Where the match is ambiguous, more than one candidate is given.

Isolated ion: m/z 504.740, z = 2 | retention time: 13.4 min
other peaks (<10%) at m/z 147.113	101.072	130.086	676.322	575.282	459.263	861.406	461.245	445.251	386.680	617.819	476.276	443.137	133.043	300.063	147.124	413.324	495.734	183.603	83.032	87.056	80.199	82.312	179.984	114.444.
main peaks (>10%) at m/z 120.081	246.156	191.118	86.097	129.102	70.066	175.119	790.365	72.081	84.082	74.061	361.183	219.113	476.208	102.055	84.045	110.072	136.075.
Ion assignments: 175.119 y(1), 246.156 y(2), 361.183 y(3), 476.208 y(4), 575.282 y(5), 676.322 y(6), 790.365 y(7), 861.406 y(8), 219.113 b(2), 386.680 y(7)-H2O^2+, 191.118 a(2), 495.734 p-H2O^2+, 72.081 imm. V, 74.061 imm. T, 87.056 imm. N, 120.081 imm. F
Peptide call: FANTVDN[Deamidated]AR (high, 99%)
Modifications: deamidation on N7 | Calculated mass: 1007.4672 Da | Share of listed intensity explained: 57% | Cleavages seen: 8 of 8 | Protein match: Keratin, type I cytoskeletal 18 (KRT18, P05783) | Protein positions: 141-149 | Protein's organism: Homo sapiens | Observed mass: 1007.465 Da

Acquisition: Sample species: Homo sapiens. Experimental condition: run type: fraction series; strain: Hep3B; material: cells; health: hepatocellular carcinoma; method: Q Exactive, data-dependent LC-MS/MS; fraction: fraction 18. MS2 fragmentation method: HCD.